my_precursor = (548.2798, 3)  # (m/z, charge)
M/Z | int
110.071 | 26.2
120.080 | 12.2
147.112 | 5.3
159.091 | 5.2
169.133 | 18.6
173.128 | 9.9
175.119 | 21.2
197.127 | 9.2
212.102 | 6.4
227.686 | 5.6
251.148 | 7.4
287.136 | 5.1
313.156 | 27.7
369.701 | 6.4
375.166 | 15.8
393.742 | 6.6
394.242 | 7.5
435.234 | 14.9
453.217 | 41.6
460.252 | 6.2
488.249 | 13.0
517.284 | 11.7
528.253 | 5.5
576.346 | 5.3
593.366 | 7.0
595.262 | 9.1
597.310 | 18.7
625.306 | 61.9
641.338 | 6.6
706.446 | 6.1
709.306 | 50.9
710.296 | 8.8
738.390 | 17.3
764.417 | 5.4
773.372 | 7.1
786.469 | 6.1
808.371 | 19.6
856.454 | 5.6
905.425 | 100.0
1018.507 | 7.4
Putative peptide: PNYLHIPVNC[Carbamidomethyl]PYR [0.90]
Mods: carbamidomethylation on C10
Formula: C75H111N21O19S
Calculated mass: 1641.8086 Da
Error: +5.5 ppm
Intensity explained: 80%
Bond coverage: 10 of 12
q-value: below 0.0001
Specificity: one end was not made by the enzyme
Peak identities: 175.119 y1, 435.234 y3, 595.262 y4, 709.306 y5, 808.371 y6, 905.425 y7, 453.217 y7 2+, 1018.507 y8, 212.102 b2, 375.166 b3, 488.249 b4, 625.306 b5, 313.156 b5 2+, 738.390 b6, 369.701 b6 2+, 460.252 a4, 597.310 a5, 169.133 int. PV-CO, 197.127 int. PV, 251.148 int. LH, 528.253 int. NYLH, 110.071 immonium H

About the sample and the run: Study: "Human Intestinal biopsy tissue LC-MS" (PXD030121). Sampled organism(s): Homo sapiens. The peptides result from digestion with trypsin. Acquisition: HCD on Orbitrap Exploris 480.